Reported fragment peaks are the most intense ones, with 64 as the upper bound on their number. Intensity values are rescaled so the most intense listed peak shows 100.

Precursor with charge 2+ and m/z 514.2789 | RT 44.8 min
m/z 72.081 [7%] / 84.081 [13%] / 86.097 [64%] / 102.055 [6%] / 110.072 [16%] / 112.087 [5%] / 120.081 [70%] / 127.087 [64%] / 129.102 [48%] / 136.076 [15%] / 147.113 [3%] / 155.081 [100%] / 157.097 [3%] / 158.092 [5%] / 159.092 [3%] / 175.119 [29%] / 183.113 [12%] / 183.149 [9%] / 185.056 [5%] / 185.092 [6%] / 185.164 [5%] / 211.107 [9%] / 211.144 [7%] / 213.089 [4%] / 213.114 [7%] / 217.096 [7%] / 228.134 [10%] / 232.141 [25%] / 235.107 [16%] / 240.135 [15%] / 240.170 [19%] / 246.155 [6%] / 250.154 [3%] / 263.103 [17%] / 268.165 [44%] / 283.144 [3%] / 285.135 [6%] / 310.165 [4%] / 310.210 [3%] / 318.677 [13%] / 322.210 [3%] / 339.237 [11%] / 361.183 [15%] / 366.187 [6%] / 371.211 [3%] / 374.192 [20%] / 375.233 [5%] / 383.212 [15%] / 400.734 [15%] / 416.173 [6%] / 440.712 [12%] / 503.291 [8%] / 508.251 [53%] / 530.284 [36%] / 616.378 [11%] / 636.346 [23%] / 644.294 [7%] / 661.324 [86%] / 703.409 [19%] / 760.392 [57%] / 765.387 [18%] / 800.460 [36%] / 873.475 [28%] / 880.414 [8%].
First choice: GPLVMFHAR
ID confidence: 0.99
PTMs: none; Elemental formula: C47H74N14O10S; Error: -0.1 ppm; Share of listed intensity explained: 58%; Bonds covered: 7 of 8
Assigned peaks: 72.081 imm V, 86.097 imm L/I, 110.072 imm H, 112.087 imm R-17, 120.081 imm F, 127.087 a2, 155.081 b2, 158.092 y1-17, 175.119 y1, 183.149 PL-28 internal, 211.144 PL internal, 240.170 a3, 246.155 y2, 250.154 b3-18, 268.165 b3, 285.135 FH internal, 310.210 PLV internal, 366.187 y3-17, 383.212 y3, 416.173 MFH internal, 530.284 y4, 644.294 y5-17, 661.324 y5, 760.392 y6, 873.475 y7

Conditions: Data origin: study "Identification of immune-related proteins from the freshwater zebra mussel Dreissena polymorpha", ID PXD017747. The sample is from Dreissena polymorpha. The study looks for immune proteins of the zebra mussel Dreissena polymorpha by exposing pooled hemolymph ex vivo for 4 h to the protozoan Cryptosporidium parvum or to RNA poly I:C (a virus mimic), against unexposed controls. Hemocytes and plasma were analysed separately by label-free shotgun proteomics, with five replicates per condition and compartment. The enzyme used for digestion was trypsin. The measurements were made on Q Exactive HF.